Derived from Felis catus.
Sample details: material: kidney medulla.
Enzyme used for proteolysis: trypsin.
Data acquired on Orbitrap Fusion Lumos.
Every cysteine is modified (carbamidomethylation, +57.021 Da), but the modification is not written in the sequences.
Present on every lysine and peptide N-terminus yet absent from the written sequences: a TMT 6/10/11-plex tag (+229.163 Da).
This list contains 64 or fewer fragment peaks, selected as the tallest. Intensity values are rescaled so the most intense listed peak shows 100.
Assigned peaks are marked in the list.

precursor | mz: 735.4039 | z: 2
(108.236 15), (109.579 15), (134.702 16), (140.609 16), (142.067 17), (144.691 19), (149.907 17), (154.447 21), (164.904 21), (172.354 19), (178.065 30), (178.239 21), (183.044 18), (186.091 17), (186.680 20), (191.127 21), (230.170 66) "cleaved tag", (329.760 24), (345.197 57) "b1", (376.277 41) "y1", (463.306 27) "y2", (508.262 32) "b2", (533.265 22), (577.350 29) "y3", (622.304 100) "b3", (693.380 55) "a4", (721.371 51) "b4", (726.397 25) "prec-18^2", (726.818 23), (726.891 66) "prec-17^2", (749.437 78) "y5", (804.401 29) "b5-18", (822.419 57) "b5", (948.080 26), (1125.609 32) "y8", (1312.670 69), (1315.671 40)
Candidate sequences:
  DYNVTANSK | 99%
Elemental formula: C58[13C]8H106N14[15N]2O21; Monoisotopic mass: 1468.7928 Da; Precursor error: +0.3 ppm; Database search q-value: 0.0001; Protein match: L-lactate dehydrogenase (LDHA, A0ABI7YCM0); Location: 111-119; Neutral mass: 1468.793 Da; Order not fixed by the main ion series: none